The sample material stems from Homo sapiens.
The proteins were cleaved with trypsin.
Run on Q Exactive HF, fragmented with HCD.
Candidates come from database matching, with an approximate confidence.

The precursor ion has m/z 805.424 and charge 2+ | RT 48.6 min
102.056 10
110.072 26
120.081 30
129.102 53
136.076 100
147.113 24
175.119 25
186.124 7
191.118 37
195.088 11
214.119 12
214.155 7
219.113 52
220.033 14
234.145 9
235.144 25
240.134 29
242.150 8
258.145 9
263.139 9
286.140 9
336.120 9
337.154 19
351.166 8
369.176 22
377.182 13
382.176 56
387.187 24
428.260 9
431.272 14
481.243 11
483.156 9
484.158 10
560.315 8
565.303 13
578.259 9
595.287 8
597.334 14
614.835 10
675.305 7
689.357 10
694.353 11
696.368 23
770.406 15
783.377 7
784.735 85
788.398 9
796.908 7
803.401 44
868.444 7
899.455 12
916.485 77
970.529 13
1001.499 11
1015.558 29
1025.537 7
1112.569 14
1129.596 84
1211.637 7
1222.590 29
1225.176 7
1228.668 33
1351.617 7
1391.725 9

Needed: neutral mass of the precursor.
Applying (m/z − 1.00728) × 2 yields 1608.833 Da.

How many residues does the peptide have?
Residue count: 13.

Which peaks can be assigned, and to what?
- 147.113: y1
- 431.272: y3
- 560.315: y4
- 689.357: y5
- 803.401: y6
- 916.485: y7
- 1015.558: y8
- 1129.596: y9
- 565.303: y9 2+
- 1228.668: y10
- 614.835: y10 2+
- 1391.725: y11
- 696.368: y11 2+
- 219.113: b2
- 382.176: b3
- 481.243: b4
- 595.287: b5
- 694.353: b6
- 129.102: y1-H2O
- 899.455: y7-NH3
- 1112.569: y9-NH3
- 1211.637: y10-NH3
- 578.259: b5-NH3
- 191.118: a2
- 796.908: precursor-NH3 2+
- 186.124: int(VN-CO)
- 214.119: int(VN)
- 235.144: int(YV-CO)
- 263.139: int(YV)
- 377.182: int(YVN)
- 102.056: imm(E)
- 120.081: imm(F)
- 136.076: imm(Y)

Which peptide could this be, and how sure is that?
{"AFYVNVLNEEQRK": "very high, 99%"}

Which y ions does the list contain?
y1, y3, y4, y5, y6, y7, y8, y9, y10 and y11.